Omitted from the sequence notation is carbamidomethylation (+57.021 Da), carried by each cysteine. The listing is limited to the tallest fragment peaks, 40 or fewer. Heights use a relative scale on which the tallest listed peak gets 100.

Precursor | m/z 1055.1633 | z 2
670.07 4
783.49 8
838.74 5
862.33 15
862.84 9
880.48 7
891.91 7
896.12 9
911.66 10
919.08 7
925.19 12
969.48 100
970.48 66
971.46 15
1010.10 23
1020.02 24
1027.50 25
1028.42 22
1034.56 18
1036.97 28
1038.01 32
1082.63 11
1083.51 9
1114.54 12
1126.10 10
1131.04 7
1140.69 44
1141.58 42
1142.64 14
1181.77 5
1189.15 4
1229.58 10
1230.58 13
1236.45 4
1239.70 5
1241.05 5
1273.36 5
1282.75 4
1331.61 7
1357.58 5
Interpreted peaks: 969.48 y9, 1082.63 y10, 1229.58 y11, 880.48 b8, 1027.50 b9, 1140.69 b10, 970.48 y9 13C, 1083.51 y10 13C
Likeliest peptide: IINIILSLFLPPVAVFLAR
Match confidence: 60%
Observed mass: 2108.312 Da

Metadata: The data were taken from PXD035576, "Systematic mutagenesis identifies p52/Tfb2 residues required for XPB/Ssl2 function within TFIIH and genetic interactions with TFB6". The sample was prepared from Saccharomyces cerevisiae. Sample details: material: Rad3-protein A immunoprecipitate (TFIIH) from whole-cell extract; medium: CSM minus leucine; extract: IgG pull-down, TEV elution, trypsin digest. The protease used was trypsin. Spectrometer: Orbitrap Eclipse. Low-resolution MS/MS; allow 0.5 m/z on fragment masses.